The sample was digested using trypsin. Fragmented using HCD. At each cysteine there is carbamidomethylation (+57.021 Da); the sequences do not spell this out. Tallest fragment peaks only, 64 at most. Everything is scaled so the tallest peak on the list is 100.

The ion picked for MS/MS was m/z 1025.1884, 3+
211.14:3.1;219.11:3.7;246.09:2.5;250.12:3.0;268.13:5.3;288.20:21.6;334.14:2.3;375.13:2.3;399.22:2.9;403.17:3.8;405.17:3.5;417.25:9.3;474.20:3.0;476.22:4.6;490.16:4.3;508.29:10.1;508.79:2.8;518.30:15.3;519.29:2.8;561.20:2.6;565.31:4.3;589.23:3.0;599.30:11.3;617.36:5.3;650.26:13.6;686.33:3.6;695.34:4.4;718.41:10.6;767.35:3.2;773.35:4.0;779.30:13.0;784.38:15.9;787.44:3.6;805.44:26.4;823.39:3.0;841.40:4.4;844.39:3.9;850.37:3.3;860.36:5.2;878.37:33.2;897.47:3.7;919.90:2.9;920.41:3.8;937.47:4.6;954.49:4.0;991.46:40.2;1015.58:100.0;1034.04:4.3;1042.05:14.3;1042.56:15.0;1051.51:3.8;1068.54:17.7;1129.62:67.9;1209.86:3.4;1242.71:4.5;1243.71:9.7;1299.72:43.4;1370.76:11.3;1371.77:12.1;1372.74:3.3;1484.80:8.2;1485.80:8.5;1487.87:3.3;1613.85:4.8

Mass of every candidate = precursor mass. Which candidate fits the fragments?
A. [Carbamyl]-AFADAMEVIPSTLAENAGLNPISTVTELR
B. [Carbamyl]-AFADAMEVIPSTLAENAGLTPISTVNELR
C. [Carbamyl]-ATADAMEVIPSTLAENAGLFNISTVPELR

A
The number of matched b and y ions is 20 for A, 14 for B and 2 for C.

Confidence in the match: 0.99
Fragment annotation: y9 1015.58 | y10 1129.62 | y12 1299.72 | b9 991.46 | b8 878.37 | y7 805.44 | y2 288.20 | y4 518.30 | y20++ 1042.05 | b6 650.26 | b7 779.30 | y13 iso1 1371.77 | y13 1370.76 | int(PSTLAE) 599.30 | y6 718.41 | y9++ 508.29 | y3 417.25 | y14 iso1 1485.80 | y14 1484.80 | y5 617.36 | b8-H2O 860.36 | y15 1613.85 | y11 1242.71 | y10++ 565.31 | int(FA) 219.11 | int(FADA) 405.17 | a8 850.37 | int(IP) 211.14 | int(IPST) 399.22 | int(FAD) 334.14